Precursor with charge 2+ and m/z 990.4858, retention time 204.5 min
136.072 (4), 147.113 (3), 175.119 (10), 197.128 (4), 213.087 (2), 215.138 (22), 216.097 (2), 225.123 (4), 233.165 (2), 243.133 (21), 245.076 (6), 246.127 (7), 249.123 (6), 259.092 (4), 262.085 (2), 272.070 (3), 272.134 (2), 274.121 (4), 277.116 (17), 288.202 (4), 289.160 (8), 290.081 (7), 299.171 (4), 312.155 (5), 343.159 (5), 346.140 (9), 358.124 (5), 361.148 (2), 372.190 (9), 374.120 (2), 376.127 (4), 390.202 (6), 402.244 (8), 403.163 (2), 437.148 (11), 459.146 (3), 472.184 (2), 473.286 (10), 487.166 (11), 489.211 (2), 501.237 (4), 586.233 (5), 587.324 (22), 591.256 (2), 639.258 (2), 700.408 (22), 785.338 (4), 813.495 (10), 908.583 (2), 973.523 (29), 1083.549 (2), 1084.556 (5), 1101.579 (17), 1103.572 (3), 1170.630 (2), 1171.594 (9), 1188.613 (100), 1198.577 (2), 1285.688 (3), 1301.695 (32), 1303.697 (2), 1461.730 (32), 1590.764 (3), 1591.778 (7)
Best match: ELFEC[+57.0215]ISQC[+57.0215]ILNALNR
Certainty: near certain, 99%
Mods: carbamidomethylation on C5 and carbamidomethylation on C9
Formula: C84H138N24O27S2
Share of listed intensity explained: 81%
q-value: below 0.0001
Protein: Proteasome subunit beta (G4LUJ6)
Species: Schistosoma mansoni
Observed mass: 1978.957 Da
Order not fixed by the main ion series: E1-L2
Assignments:
175.119  y1
215.138  a2
216.097  int(SQ)
225.123  b2-H2O
243.133  b2
246.127  int(C[+57.0215]I-CO)
249.123  int(FE-CO)
262.085  int(EC[+57.0215]-CO)
272.070  int(EC[+57.0215]-H2O)
272.134  y2-NH3
274.121  int(C[+57.0215]I)
277.116  int(FE)
289.160  y2
290.081  int(EC[+57.0215])
299.171  int(LNA)
372.190  b3-H2O
376.127  int(SQC[+57.0215])
390.202  b3
402.244  y3
403.163  int(EC[+57.0215]I)
437.148  int(FEC[+57.0215])
473.286  y4
489.211  int(C[+57.0215]ISQ)
501.237  b4-H2O
587.324  y5
700.408  y6
813.495  y7
973.523  y8
1084.556  y9-NH3
1101.579  y9
1171.594  y10-NH3
1188.613  y10
1301.695  y11
1461.730  y12
1590.764  y13

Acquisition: The origin of the sample is Schistosoma mansoni. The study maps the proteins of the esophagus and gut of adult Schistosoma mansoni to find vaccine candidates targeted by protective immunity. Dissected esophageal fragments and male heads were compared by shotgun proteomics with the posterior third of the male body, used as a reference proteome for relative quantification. Proteolytic enzyme: trypsin.